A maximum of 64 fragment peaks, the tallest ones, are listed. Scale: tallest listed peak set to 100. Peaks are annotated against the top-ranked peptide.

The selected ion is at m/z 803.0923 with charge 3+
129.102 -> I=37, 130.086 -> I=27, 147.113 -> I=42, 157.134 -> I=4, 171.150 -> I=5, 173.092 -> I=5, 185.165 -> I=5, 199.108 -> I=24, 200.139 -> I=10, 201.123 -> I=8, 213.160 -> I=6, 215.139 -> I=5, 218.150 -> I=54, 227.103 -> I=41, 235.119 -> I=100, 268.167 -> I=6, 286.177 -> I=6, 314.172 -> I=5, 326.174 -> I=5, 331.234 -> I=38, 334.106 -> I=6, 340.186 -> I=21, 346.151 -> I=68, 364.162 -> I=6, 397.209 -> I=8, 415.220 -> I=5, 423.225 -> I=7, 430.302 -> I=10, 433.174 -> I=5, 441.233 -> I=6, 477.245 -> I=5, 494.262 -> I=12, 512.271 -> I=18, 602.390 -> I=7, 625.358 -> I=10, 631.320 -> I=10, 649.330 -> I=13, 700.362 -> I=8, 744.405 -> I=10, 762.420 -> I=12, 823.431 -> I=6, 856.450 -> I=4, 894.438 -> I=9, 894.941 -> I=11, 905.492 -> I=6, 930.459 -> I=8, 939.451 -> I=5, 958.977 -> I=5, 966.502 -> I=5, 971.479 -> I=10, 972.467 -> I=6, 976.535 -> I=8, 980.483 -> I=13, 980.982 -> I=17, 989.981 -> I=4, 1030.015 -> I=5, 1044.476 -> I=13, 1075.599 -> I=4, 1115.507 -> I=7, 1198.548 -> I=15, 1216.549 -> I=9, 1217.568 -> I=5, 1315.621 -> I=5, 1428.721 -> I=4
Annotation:
ion	m/z
y1 +K	147.113
y2 +A	218.150
y3 +L	331.234
y4 +V	430.302
y6 +AT	602.390
y16++	823.431
b2 +HP	235.119
b3 +E	364.162
b4 +L	477.245
b6 +TA	649.330
b7 +I	762.420
y1-H2O	129.102
y1-NH3	130.086
y2-H2O	200.139
y2-NH3	201.123
y8-NH3++	415.220
b3-H2O	346.151
b6-H2O	631.320
b7-H2O	744.405
b17-H2O++	894.438
b18-NH3++	930.459
b19-H2O++	980.483
b19-NH3++	980.982
b20-H2O++	1030.015
int. TA	173.092
int. VL-CO	185.165
int. PT	199.108
int. VL	213.160
int. LT	215.139
int. PE	227.103
int. LTA-H2O	268.167
int. LTA	286.177
int. PEL	340.186
int. PELT	441.233
int. PELTA	512.271
int. PELTAI	625.358
b17-H2O++ iso1	894.941
Possible sequences:
- HPELTAIPTRPFGGSEDATVLAK [0.90]
Theoretical neutral mass: 2406.2543 Da
Mass error: +0.3 ppm
Bonds covered: 10 of 22
Neutral mass: 2406.255 Da
Order not shown by the fragments: H1-P2, T5-A6, P8-D17, A18-T19
Probable co-eluting peptide: VVDAM(+15.99)VASITESLQK (2+), giving b3 314.172, y8 905.492, y9 976.535, y10 1075.599

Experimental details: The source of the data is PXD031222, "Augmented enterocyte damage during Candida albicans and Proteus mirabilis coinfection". The study covers Candida albicans and Proteus mirabilis HI4320. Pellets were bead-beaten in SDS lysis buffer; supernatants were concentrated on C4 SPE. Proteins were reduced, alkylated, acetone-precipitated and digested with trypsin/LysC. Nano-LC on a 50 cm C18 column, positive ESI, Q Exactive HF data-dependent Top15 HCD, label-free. Proteins were subjected to digestion with trypsin. Which instrument? Q Exactive HF.